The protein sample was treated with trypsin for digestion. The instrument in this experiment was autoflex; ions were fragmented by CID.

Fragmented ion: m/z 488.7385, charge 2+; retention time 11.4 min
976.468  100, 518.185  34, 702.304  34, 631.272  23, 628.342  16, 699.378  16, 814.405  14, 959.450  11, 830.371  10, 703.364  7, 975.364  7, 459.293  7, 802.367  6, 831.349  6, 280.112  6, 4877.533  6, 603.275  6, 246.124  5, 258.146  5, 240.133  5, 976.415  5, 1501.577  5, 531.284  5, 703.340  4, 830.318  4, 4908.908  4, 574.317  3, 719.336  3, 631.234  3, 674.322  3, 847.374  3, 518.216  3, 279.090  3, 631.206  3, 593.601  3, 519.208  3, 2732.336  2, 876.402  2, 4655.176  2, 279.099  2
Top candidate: C[Carbamidomethyl]ELDAAAVK (low, 50%) / C[Carbamidomethyl]LEE[Carbamidomethyl]LQK (very low, 5%) / other (low, 45%)
Measured neutral mass: 975.462 Da
Annotation for the leading candidate:
518.185,b4
830.371,b8
459.293,y5
574.317,y6